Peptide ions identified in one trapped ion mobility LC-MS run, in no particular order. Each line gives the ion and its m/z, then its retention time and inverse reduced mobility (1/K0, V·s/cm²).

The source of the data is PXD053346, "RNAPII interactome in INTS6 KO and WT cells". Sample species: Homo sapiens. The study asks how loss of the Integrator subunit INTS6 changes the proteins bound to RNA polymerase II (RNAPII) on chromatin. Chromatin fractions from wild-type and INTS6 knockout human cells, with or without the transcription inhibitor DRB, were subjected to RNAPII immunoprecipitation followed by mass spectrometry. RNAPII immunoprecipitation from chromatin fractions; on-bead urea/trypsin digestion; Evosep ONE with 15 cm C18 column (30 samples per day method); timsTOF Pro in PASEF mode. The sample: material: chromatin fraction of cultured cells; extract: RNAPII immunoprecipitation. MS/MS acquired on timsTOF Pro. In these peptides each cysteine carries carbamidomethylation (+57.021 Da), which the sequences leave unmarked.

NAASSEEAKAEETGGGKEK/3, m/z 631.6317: 7.5 min, 1/K0 0.885
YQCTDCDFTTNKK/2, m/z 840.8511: 10.8 min, 1/K0 1.006
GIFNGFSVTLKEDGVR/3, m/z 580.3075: 31.7 min, 1/K0 0.883
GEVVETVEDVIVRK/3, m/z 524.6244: 29.1 min, 1/K0 0.780
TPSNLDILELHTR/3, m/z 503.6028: 26.8 min, 1/K0 0.776
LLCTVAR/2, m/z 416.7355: 13.6 min, 1/K0 0.762
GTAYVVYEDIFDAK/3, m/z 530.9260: 35.9 min, 1/K0 0.811
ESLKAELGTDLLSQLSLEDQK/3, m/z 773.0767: 37.3 min, 1/K0 0.918
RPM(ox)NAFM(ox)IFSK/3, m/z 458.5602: 23.1 min, 1/K0 0.740
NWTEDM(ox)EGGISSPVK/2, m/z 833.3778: 20.7 min, 1/K0 1.002
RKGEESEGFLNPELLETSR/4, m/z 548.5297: 26.3 min, 1/K0 0.852
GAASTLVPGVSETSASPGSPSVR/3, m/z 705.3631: 23.4 min, 1/K0 0.952
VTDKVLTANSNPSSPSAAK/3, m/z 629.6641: 12.1 min, 1/K0 0.848
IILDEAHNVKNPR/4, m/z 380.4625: 13.3 min, 1/K0 0.726
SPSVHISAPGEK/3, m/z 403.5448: 13.3 min, 1/K0 0.776
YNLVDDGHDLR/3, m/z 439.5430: 17.5 min, 1/K0 0.780
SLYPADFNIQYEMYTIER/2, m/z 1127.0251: 40.9 min, 1/K0 1.216
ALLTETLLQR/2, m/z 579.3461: 30.4 min, 1/K0 0.903
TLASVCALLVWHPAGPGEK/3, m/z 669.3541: 35.9 min, 1/K0 0.858
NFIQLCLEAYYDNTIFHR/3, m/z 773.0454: 42.1 min, 1/K0 0.953
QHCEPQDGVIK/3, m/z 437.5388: 9.2 min, 1/K0 0.692
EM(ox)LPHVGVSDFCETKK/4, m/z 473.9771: 19.7 min, 1/K0 0.803
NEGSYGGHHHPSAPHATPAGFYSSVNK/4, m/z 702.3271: 13.1 min, 1/K0 0.897
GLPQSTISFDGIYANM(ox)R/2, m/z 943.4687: 31.0 min, 1/K0 1.103